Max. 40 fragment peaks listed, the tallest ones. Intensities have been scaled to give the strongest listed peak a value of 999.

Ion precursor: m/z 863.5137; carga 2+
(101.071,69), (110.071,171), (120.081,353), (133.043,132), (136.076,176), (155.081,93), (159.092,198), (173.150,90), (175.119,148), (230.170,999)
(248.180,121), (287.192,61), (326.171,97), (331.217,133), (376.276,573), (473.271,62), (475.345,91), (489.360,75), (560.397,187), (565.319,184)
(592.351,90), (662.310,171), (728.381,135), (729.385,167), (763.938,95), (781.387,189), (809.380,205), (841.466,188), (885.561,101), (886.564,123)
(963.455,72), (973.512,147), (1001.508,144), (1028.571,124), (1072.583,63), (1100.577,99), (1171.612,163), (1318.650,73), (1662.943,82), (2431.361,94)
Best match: [TMT6plex]-TSFYLPLDAIK[TMT6plex]
Reliability: very strong, 99%
Not ruled out: none
Formula: C77[13C]8H134N14[15N]2O21
Calculated mass: 1725.0119 Da
Precursor error: +0.6 ppm
Matched intensity: 49%
Precursor neutral mass: 1725.013 Da
What each peak is:
mz,ion
120.081,immonium F
136.076,immonium Y
230.170,cleaved tag
326.171,internal-PLD
331.217,b1
376.276,y1
489.360,y2
560.397,y3
565.319,b3
728.381,b4
841.466,b5
885.561,y6

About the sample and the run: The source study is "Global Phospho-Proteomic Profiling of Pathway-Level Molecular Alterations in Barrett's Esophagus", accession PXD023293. This sample is of Homo sapiens origin. The sample: material: esophageal biopsy; multiplexed: Barrett's esophagus, paired adjacent normal and non-Barrett's control biopsies. Protease for the digest: trypsin. Spectra from Q Exactive HF-X. Where isotope peaks gave a fragment's charge, it was converted to its singly charged m/z.